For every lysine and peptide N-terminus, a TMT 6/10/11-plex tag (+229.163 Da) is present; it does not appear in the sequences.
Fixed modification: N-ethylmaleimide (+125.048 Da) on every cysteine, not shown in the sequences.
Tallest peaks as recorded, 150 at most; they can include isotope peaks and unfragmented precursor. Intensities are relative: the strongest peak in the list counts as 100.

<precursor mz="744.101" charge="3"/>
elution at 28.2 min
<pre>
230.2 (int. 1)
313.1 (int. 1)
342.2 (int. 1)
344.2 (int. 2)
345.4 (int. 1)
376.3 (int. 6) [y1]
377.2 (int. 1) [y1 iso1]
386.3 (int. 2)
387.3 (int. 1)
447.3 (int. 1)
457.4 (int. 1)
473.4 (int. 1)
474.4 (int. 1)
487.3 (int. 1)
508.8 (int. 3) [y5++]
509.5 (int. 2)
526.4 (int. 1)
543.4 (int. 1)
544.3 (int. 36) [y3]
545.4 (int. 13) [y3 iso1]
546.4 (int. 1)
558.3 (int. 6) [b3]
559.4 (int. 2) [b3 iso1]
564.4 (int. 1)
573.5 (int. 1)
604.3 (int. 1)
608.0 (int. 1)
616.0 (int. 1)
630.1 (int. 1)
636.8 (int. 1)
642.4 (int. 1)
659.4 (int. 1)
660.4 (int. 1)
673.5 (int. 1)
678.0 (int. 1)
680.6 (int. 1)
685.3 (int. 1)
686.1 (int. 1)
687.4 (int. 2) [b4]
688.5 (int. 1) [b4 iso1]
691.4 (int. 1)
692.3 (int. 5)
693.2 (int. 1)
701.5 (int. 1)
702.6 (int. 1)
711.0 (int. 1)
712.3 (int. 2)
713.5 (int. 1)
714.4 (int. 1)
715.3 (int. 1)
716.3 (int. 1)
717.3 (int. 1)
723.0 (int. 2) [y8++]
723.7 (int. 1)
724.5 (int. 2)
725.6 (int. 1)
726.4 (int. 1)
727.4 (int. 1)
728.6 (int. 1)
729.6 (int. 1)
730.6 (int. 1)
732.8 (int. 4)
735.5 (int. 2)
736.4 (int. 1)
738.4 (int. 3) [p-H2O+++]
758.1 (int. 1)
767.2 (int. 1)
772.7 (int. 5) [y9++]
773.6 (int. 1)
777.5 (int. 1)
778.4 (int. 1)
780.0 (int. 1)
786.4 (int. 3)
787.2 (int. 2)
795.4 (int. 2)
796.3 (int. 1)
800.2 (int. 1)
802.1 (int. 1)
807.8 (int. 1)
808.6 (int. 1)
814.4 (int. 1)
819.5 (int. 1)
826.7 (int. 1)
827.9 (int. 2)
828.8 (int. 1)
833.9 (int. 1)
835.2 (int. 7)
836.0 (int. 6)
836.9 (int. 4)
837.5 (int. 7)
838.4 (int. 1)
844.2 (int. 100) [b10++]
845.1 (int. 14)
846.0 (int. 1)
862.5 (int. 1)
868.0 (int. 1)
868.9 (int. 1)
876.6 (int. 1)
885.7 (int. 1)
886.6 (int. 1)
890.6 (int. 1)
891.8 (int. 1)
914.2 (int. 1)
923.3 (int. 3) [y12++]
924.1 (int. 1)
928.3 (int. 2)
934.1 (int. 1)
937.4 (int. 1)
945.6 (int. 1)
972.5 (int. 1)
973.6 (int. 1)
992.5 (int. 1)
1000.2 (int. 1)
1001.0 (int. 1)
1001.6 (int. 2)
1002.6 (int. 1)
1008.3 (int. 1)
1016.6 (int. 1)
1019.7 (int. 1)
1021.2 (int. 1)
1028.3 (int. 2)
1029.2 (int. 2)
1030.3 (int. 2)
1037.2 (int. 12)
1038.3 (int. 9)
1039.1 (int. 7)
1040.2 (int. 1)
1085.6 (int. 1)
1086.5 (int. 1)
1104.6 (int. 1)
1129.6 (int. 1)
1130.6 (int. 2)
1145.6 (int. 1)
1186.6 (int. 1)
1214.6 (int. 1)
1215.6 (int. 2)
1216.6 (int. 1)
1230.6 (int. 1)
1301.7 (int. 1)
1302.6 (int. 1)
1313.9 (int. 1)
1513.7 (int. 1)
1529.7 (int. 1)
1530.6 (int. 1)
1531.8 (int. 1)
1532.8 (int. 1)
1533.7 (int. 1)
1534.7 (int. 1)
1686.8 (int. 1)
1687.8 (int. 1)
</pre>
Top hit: RGDEVWIEKDPAK
Estimated confidence: firm
PTMs: only the fixed ones | Elemental formula: C92[13C]12H167N22[15N]3O28 | Bonds covered: 7 of 12 | Protein match: Complement C1q subcomponent subunit A (C1qa, P98086) | Location: 211-223 | Protein's organism: Mus musculus | Stretches of unproven order: G2-D3, W6-E8, K9-D10, P11-A12

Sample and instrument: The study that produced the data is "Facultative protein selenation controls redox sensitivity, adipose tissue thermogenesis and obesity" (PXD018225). Derived from Mus musculus. The peptides come from proteins digested with trypsin. These are CID spectra acquired on LTQ Orbitrap Velos. Fragment m/z values are accurate only to about 0.5.